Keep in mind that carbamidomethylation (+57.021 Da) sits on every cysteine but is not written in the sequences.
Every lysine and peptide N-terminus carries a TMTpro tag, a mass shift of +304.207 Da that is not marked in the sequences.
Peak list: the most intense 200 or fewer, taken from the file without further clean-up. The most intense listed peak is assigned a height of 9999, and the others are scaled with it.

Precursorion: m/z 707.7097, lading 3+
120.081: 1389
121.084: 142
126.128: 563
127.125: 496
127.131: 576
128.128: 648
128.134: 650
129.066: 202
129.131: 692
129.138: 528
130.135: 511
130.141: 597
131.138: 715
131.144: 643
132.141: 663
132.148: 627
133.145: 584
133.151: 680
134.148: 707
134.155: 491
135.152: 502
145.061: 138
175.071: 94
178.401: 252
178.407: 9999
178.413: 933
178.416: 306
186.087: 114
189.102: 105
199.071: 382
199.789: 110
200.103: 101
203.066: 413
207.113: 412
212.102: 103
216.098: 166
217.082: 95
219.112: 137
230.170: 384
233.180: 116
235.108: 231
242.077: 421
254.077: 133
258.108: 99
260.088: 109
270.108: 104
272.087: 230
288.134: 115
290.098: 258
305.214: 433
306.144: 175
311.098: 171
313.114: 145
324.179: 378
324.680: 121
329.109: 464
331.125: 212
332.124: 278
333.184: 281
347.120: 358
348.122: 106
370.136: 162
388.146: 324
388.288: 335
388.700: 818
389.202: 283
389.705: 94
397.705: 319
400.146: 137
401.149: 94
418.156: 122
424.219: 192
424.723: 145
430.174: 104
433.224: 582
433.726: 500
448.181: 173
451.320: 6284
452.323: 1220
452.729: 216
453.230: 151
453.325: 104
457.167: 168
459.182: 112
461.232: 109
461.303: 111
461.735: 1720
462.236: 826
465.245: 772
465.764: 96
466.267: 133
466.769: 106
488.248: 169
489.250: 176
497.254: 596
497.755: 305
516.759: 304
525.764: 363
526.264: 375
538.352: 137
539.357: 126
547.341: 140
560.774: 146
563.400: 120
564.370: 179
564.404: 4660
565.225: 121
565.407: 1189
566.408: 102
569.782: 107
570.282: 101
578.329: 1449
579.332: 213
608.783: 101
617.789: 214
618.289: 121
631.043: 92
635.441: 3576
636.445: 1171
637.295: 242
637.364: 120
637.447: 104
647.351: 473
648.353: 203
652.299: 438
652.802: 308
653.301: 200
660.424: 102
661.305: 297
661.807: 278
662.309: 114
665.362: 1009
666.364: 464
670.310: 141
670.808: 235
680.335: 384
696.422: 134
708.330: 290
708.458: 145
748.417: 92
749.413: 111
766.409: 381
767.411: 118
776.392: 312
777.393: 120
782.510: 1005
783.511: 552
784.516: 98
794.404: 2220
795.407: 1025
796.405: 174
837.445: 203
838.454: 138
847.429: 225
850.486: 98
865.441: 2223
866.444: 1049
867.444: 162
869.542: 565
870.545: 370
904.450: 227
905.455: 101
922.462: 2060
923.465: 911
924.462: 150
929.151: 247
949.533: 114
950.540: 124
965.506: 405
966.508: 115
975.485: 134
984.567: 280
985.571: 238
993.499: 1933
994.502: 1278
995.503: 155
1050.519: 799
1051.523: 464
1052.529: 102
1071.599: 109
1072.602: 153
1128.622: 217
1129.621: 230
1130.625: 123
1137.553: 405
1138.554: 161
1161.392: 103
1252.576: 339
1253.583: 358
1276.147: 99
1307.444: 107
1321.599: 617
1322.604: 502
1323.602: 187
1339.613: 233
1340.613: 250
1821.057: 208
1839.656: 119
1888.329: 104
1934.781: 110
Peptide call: CLSEAGAGSDSFALK
Est. probability: 0.99
PTMs: only the fixed ones
Chemical formula: C79[13C]14H151N19[15N]4O30S
Precursor error: +0.2 ppm
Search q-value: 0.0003
Organism: Homo sapiens
Observed mass: 2120.107 Da
Termini: one end was not made by the enzyme
Order taken from the database: none
Fragment assignments: 451.32 y1; 564.40 y2; 635.44 y3; 865.44 b5; 794.40 b4; 922.46 b6; 993.50 b7; 578.33 b2; 120.08 imm. F; 994.50 b7 M+1; 452.32 y1 M+1; 565.41 y2 M+1; 636.45 y3 M+1; 866.44 b5 M+1; 795.41 b4 M+1; 665.36 b3; 782.51 y4; 923.47 b6 M+1; 1050.52 b8; 465.25 b1; 131.14 tag reporter; 134.15 tag reporter; 129.13 tag reporter; 133.15 tag reporter; 132.14 tag reporter; 128.13 tag reporter; 128.13 tag reporter; 131.14 tag reporter; 132.15 tag reporter; 1321.60 b11-H2O; 130.14 tag reporter; 133.15 tag reporter; 127.13 tag reporter; 869.54 y5; 126.13 tag reporter; 783.51 y4 M+1; 129.14 tag reporter; 130.14 tag reporter; 1322.60 b11-H2O M+1; 135.15 tag reporter; 127.13 tag reporter; 134.16 tag reporter; 647.35 b3-H2O; 666.36 b3 M+1; 1051.52 b8 M+1; 305.21 tag ion; 242.08 int. GSD-H2O; 203.07 int. SD; 207.11 int. SF-CO; 965.51 a7; 1137.55 b9; 199.07 int. SE-H2O; 766.41 a4; 870.55 y5 M+1; 347.12 int. GSDS; 1253.58 b10 M+1; 1252.58 b10; 776.39 b4-H2O; 984.57 y6; 290.10 int. SDS; 1340.61 b11 M+1; 985.57 y6 M+1; 1339.61 b11; 235.11 int. SF; 1129.62 y8 M+1; 272.09 int. SDS-H2O; 904.45 b6-H2O; 847.43 b5-H2O; 1128.62 y8; 579.33 b2 M+1; 331.13 int. AGSD; 648.35 b3-H2O M+1; 837.45 a5; 129.07 int. AG; 1323.60 b11-H2O M+2; 306.14 int. SFA; 796.41 b4 M+2; 216.10 int. AGS; 867.44 b5 M+2; 1138.55 b9 M+1; 995.50 b7 M+2; 924.46 b6 M+2; 121.08 imm. F M+1; 838.45 a5 M+1; 145.06 int. GS; 219.11 int. FA; 975.49 b7-H2O; 1130.63 y8 M+2; 637.36 a3; 777.39 b4-H2O M+1; 767.41 a4 M+1; 288.13 int. SFA-H2O; 966.51 a7 M+1; 186.09 int. GAG; 260.09 int. GSD; 1071.60 y7; 348.12 int. GSDS M+1; 453.33 y1 M+2; 637.45 y3 M+2; 566.41 y2 M+2; 1052.53 b8 M+2; 905.46 b6-H2O M+1; 200.10 int. AGA; 258.11 int. EAG; 784.52 y4 M+2; 217.08 int. SE; 175.07 int. SD-CO

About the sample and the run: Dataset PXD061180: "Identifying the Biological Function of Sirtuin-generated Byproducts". Taxonomy: Homo sapiens. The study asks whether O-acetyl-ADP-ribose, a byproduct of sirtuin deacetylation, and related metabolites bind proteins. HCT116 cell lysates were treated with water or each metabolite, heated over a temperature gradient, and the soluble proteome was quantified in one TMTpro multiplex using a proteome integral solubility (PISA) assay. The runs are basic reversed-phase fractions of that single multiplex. Recorded for this sample: strain: HCT116; material: cell lysate; extract: soluble fraction after 48-58 °C heat gradient; multiplexed treatments: water control, O-acetyl-ADP-ribose, ADP-ribose, nicotinamide, NAD, AMP (1 mM each). Peptides were produced with trypsin as the protease. For these measurements the instrument was Orbitrap Fusion Lumos and fragmentation was done by HCD.